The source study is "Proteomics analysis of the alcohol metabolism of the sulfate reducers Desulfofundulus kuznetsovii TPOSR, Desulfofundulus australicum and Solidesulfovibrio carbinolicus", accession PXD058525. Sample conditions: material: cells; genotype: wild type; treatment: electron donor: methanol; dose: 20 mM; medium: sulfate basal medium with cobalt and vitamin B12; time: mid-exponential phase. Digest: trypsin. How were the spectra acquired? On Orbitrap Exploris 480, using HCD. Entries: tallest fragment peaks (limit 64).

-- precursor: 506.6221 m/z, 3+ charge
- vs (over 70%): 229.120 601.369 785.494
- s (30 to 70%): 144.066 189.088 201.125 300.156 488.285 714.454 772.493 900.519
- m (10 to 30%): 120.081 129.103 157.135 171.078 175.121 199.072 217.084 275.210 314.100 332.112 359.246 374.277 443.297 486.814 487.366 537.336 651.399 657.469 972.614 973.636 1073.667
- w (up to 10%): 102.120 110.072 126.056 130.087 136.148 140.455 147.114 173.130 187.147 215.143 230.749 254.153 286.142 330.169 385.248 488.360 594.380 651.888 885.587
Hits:
1) DTDLTSLDGLIVKK: 99%
Chemical formula: C66H116N16O24
Theoretical neutral mass: 1516.8348 Da
Explained intensity: 37%
Backbone bonds with an ion: 11 of 13
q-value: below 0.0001
Order not shown by the fragments: D1-T2, G9-L10
Peaks accounted for: {"147.114": "y1", "275.210": "y2", "374.277": "y3", "487.366": "y4", "657.469": "y6", "772.493": "y7", "885.587": "y8", "443.297": "y8++", "972.614": "y9", "486.814": "y9++", "1073.667": "y10", "537.336": "y10++", "651.399": "y12++", "217.084": "b2", "332.112": "b3", "129.103": "y1-H2O", "130.087": "y1-NH3", "199.072": "b2-H2O", "314.100": "b3-H2O", "189.088": "a2", "286.142": "int LDG", "330.169": "int TDL"}
Likely co-fragmented peptide: LDALLEIAR/2 at m/z 507.31, with y1 175.121, b2 229.120, b3 300.156, y3 359.246, y4 488.285, y5 601.369, y6 714.454, y7 785.494, y8 900.519